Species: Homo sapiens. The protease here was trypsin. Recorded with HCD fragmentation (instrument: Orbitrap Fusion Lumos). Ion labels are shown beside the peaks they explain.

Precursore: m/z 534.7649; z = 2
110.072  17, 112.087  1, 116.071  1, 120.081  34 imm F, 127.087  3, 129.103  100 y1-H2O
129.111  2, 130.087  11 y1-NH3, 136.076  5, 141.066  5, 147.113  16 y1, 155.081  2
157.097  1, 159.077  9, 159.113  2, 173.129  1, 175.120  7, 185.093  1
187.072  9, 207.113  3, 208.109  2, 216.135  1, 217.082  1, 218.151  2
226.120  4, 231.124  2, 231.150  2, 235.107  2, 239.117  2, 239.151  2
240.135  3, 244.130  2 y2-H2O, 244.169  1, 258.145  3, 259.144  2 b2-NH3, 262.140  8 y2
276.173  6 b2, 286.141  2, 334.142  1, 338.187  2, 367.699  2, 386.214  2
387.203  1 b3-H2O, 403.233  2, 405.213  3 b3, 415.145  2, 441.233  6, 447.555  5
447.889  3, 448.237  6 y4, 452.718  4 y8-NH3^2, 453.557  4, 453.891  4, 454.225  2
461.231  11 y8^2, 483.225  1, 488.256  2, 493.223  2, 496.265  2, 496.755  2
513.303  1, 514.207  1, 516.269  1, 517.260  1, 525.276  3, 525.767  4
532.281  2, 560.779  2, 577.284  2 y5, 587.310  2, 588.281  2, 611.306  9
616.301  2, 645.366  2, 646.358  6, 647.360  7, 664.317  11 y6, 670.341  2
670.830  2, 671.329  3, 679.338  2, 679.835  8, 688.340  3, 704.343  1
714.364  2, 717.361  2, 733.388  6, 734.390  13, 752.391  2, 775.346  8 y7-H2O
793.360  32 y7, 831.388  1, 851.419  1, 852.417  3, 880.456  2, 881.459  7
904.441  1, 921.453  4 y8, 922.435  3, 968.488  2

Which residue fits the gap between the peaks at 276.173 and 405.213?
Spacing 129.040 -> glutamate (E), residue mass 129.043.

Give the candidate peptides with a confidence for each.
1. FKESESVDK, confident, 99%

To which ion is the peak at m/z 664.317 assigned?
The ion observed at m/z 664.317 is y6. It represents the last 6 residues (SESVDK), charge 1+.